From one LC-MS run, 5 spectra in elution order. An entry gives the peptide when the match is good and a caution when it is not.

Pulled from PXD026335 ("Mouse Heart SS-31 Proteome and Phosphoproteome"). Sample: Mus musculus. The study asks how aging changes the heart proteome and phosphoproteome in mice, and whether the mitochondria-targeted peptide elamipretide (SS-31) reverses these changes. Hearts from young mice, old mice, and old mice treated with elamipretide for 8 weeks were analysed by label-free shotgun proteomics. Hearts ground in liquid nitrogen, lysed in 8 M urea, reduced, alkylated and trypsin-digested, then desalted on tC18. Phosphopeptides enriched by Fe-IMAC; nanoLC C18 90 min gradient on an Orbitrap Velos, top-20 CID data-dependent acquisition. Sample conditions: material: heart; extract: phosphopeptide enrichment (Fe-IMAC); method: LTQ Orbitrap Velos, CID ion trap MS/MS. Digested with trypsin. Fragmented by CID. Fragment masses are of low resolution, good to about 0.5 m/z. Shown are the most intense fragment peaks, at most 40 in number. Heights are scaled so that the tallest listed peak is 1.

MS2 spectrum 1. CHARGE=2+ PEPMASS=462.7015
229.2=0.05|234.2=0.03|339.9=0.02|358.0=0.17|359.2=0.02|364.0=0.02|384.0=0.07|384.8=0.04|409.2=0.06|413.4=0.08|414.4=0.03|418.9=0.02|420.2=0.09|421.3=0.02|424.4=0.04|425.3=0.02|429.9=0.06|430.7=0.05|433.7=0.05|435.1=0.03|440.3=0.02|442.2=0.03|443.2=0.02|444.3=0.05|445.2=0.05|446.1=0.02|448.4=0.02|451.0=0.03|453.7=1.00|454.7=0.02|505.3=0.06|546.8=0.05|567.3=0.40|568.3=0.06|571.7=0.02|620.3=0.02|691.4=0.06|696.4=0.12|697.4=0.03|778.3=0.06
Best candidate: [+27.9949]-EAEFDASK (85%)
Intensity explained: 71% | Neutral mass: 923.388 Da
Interpreted peaks:
229.2=0.05 = b_2|234.2=0.03 = y_2|339.9=0.02 = ?|358.0=0.17 = b_3|359.2=0.02 = b_3+i|364.0=0.02 = ?|384.0=0.07 = ?|384.8=0.04 = ?|409.2=0.06 = ?|413.4=0.08 = ?|414.4=0.03 = ?|418.9=0.02 = ?|420.2=0.09 = y_4|421.3=0.02 = y_4+i|424.4=0.04 = ?|425.3=0.02 = ?|429.9=0.06 = ?|430.7=0.05 = ?|433.7=0.05 = ?|435.1=0.03 = ?|440.3=0.02 = ?|442.2=0.03 = ?|443.2=0.02 = ?|444.3=0.05 = ?|445.2=0.05 = ?|446.1=0.02 = ?|448.4=0.02 = ?|451.0=0.03 = ?|453.7=1.00 = prec-H2O²⁺|454.7=0.02 = ?|505.3=0.06 = b_4|546.8=0.05 = ?|567.3=0.40 = y_5|568.3=0.06 = y_5+i|571.7=0.02 = ?|620.3=0.02 = b_5|691.4=0.06 = b_6|696.4=0.12 = y_6|697.4=0.03 = y_6+i|778.3=0.06 = b_7

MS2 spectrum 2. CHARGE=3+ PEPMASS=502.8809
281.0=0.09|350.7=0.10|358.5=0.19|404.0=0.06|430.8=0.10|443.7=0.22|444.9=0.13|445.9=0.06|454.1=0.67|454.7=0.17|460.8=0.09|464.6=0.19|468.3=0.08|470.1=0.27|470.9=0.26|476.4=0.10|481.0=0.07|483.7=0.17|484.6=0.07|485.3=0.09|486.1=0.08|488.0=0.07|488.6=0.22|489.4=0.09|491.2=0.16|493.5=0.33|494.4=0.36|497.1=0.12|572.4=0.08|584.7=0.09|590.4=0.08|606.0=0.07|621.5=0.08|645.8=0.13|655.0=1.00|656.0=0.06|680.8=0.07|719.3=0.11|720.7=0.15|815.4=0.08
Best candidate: [+27.9949]-HSGDFGADAQGAMSK (35%)
Neutral mass: 1505.621 Da
Interpreted peaks:
281.0=0.09 = ?|350.7=0.10 = b_7²⁺|358.5=0.19 = ?|404.0=0.06 = y_8²⁺|430.8=0.10 = ?|443.7=0.22 = b_9²⁺|444.9=0.13 = ?|445.9=0.06 = ?|454.1=0.67 = ?|454.7=0.17 = ?|460.8=0.09 = ?|464.6=0.19 = ?|468.3=0.08 = y_10²⁺|470.1=0.27 = ?|470.9=0.26 = ?|476.4=0.10 = ?|481.0=0.07 = ?|483.7=0.17 = ?|484.6=0.07 = ?|485.3=0.09 = ?|486.1=0.08 = ?|488.0=0.07 = ?|488.6=0.22 = ?|489.4=0.09 = ?|491.2=0.16 = ?|493.5=0.33 = y_5|494.4=0.36 = ?|497.1=0.12 = prec-H2O³⁺|572.4=0.08 = ?|584.7=0.09 = ?|590.4=0.08 = ?|606.0=0.07 = ?|621.5=0.08 = y_6|645.8=0.13 = ?|655.0=1.00 = ?|656.0=0.06 = ?|680.8=0.07 = b_14²⁺|719.3=0.11 = ?|720.7=0.15 = ?|815.4=0.08 = b_8

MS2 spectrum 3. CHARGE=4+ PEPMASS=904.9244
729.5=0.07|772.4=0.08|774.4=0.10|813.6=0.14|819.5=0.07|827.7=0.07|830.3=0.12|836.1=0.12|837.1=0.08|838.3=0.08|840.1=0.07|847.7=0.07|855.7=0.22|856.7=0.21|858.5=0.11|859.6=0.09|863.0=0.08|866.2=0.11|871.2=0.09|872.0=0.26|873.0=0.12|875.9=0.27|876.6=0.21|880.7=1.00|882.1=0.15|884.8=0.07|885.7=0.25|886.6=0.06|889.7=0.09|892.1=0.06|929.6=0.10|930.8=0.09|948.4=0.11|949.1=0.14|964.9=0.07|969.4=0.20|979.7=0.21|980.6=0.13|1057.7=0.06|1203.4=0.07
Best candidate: VAEFNNVTPLSEEEVTSVKDM[+15.9949]S[+79.9663]PSAETEAPLAK via the M+1 peak (55%); else VAEFNNVTPLSEEEVTSVKDM[+15.9949]SPS[+79.9663]AETEAPLAK via the M+1 peak (10%); else VAEFNNVT[+79.9663]PLSEEEVTSVKDM[+15.9949]SPSAETEAPLAK via the M+1 peak (10%); else VAEFNNVTPLSEEEVTS[+79.9663]VKDM[+15.9949]SPSAETEAPLAK via the M+1 peak (5%)
Neutral mass: 3615.668 Da (M+1 peak)
Interpreted peaks for the leading candidate:
729.5=0.07 = y_7|772.4=0.08 = ?|774.4=0.10 = b_7|813.6=0.14 = ?|819.5=0.07 = ?|827.7=0.07 = ?|830.3=0.12 = ?|836.1=0.12 = ?|837.1=0.08 = ?|838.3=0.08 = ?|840.1=0.07 = ?|847.7=0.07 = ?|855.7=0.22 = ?|856.7=0.21 = ?|858.5=0.11 = y_8|859.6=0.09 = ?|863.0=0.08 = ?|866.2=0.11 = ?|871.2=0.09 = ?|872.0=0.26 = ?|873.0=0.12 = ?|875.9=0.27 = ?|876.6=0.21 = ?|880.7=1.00 = ?|882.1=0.15 = ?|884.8=0.07 = ?|885.7=0.25 = y_16²⁺|886.6=0.06 = ?|889.7=0.09 = ?|892.1=0.06 = ?|929.6=0.10 = y_9|930.8=0.09 = ?|948.4=0.11 = ?|949.1=0.14 = ?|964.9=0.07 = ?|969.4=0.20 = ?|979.7=0.21 = y_18²⁺|980.6=0.13 = ?|1057.7=0.06 = ?|1203.4=0.07 = b_22-H3PO4²⁺

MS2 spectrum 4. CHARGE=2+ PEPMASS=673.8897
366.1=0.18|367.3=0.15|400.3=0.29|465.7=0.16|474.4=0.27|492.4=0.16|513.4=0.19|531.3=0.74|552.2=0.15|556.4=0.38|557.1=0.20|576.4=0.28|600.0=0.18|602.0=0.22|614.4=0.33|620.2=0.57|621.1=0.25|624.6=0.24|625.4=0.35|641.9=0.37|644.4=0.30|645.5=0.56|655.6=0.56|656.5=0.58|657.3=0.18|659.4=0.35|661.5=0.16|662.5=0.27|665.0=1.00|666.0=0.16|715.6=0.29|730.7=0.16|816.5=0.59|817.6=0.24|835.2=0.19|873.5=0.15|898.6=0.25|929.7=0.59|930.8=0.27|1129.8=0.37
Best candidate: GC[+57.0215]TVLTALGTILK (99%)
Intensity explained: 45% | Neutral mass: 1345.765 Da
Interpreted peaks:
366.1=0.18 = ?|367.3=0.15 = ?|400.3=0.29 = b_4-H2O|465.7=0.16 = ?|474.4=0.27 = y_4|492.4=0.16 = ?|513.4=0.19 = y_5-H2O or b_5-H2O|531.3=0.74 = b_5 or y_5|552.2=0.15 = ?|556.4=0.38 = ?|557.1=0.20 = ?|576.4=0.28 = ?|600.0=0.18 = ?|602.0=0.22 = ?|614.4=0.33 = ?|620.2=0.57 = ?|621.1=0.25 = ?|624.6=0.24 = ?|625.4=0.35 = ?|641.9=0.37 = ?|644.4=0.30 = y_6|645.5=0.56 = y_12²⁺|655.6=0.56 = ?|656.5=0.58 = ?|657.3=0.18 = ?|659.4=0.35 = ?|661.5=0.16 = ?|662.5=0.27 = ?|665.0=1.00 = prec-H2O²⁺|666.0=0.16 = ?|715.6=0.29 = y_7|730.7=0.16 = ?|816.5=0.59 = y_8|817.6=0.24 = y_8+i|835.2=0.19 = ?|873.5=0.15 = b_9|898.6=0.25 = ?|929.7=0.59 = y_9|930.8=0.27 = y_9+i|1129.8=0.37 = y_11

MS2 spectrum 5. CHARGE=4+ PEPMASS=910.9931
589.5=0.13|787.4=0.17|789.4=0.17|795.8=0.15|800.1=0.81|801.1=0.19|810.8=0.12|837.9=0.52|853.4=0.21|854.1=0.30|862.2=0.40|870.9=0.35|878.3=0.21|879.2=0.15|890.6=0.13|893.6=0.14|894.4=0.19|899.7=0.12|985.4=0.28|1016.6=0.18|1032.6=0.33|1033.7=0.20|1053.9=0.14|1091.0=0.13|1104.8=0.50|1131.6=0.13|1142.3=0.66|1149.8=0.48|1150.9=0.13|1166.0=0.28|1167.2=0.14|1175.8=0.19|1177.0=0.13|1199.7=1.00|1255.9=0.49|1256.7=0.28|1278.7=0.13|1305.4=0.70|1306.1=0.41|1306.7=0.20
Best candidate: [+27.9949]-HVTVIGGGLMGAGIAQVAAATGHTVVLVDQTEDILAK (30%)
Neutral mass: 3639.943 Da
Interpreted peaks:
589.5=0.13 = ?|787.4=0.17 = ?|789.4=0.17 = y_7|795.8=0.15 = b_17²⁺|800.1=0.81 = b_26³⁺|801.1=0.19 = ?|810.8=0.12 = ?|837.9=0.52 = b_27³⁺|853.4=0.21 = ?|854.1=0.30 = ?|862.2=0.40 = b_9|870.9=0.35 = b_28³⁺|878.3=0.21 = ?|879.2=0.15 = ?|890.6=0.13 = ?|893.6=0.14 = ?|894.4=0.19 = ?|899.7=0.12 = ?|985.4=0.28 = b_31³⁺|1016.6=0.18 = ?|1032.6=0.33 = y_9|1033.7=0.20 = y_9+i|1053.9=0.14 = ?|1091.0=0.13 = b_24-H2O²⁺|1104.8=0.50 = ?|1131.6=0.13 = y_10|1142.3=0.66 = b_35³⁺|1149.8=0.48 = b_25²⁺|1150.9=0.13 = ?|1166.0=0.28 = ?|1167.2=0.14 = ?|1175.8=0.19 = y_23²⁺|1177.0=0.13 = ?|1199.7=1.00 = ?|1255.9=0.49 = b_27²⁺|1256.7=0.28 = ?|1278.7=0.13 = ?|1305.4=0.70 = b_28²⁺|1306.1=0.41 = ?|1306.7=0.20 = ?